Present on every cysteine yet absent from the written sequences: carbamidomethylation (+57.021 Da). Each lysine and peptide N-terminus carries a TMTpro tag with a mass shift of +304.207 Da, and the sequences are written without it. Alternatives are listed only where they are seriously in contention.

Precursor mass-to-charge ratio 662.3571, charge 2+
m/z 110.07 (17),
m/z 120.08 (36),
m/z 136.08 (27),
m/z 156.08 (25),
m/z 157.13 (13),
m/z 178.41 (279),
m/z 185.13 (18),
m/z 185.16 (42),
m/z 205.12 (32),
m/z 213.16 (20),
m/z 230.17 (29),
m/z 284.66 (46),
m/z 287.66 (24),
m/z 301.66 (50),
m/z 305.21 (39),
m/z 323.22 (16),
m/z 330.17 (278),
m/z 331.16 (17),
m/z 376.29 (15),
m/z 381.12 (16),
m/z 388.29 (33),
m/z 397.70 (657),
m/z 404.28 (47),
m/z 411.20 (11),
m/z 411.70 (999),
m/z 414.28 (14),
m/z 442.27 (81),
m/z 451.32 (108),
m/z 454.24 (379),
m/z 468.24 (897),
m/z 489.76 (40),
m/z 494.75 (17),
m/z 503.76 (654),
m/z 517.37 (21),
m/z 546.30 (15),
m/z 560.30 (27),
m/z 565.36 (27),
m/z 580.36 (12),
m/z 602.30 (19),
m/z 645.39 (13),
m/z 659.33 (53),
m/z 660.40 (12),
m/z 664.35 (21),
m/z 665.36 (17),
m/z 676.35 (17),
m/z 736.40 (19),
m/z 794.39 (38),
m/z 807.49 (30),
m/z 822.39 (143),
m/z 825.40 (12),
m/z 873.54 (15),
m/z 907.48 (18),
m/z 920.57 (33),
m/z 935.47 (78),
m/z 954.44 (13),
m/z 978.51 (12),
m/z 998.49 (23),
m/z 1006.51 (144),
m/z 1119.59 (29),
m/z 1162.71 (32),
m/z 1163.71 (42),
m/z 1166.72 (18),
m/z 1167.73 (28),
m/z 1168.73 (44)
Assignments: 205.12 y2; 442.27 b1; 602.30 b2; 659.33 b3; 822.39 b4; 411.70 b4++; 935.47 b5; 468.24 b5++; 1006.51 b6; 503.76 b6++; 1119.59 b7; 560.30 b7++; 494.75 b6-H2O++; 414.28 a1; 794.39 a4; 907.48 a5; 978.51 a6; 157.13 internal LA-CO; 185.13 internal LA; 185.16 internal LV-CO; 213.16 internal LV; 381.12 internal CGY; 110.07 imm. H; 136.08 imm. Y; 305.21 cleaved tag
Putative IDs: {"HCGYLALVS": "near certain"}
Calculated mass: 1322.6977 Da; Precursor error: +1.4 ppm; Bond coverage: 7 of 8; Specificity: one end was not made by the enzyme

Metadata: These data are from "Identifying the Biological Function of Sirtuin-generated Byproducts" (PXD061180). Taxonomy: Homo sapiens. Recorded for this sample: strain: HCT116; material: cell lysate; extract: soluble fraction after 48-58 °C heat gradient; multiplexed treatments: water control, O-acetyl-ADP-ribose, ADP-ribose, nicotinamide, NAD, AMP (1 mM each). Proteolysis was carried out with trypsin. The instrument in this experiment was Orbitrap Fusion Lumos; ions were fragmented by HCD.